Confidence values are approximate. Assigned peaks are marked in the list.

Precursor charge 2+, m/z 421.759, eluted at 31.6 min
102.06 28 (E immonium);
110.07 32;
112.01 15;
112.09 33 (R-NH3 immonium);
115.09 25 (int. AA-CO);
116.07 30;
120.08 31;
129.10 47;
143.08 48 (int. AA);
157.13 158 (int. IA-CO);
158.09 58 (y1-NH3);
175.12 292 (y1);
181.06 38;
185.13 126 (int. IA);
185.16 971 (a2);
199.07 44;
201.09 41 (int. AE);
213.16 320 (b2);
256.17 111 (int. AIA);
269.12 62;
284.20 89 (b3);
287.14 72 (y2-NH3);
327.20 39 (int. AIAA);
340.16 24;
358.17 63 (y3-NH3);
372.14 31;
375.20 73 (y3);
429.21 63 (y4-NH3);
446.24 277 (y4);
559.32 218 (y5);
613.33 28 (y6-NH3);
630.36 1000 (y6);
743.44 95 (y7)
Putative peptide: VIAIAAER, probability 0.99
Modifications: none
Formula: C37H67N11O11
Calculated mass: 841.5022 Da
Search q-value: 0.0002
Measured neutral mass: 841.503 Da

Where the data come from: Sample: Synechococcus elongatus PCC 7942 = FACHB-805. The sample: strain: PCC 7942; material: isolated thylakoid membranes; genotype: wild type; medium: BG11; treatment: growth light (40 µmol photons m-2 s-1); time: 14 days. The protease here was trypsin. The measurements were made on Q Exactive.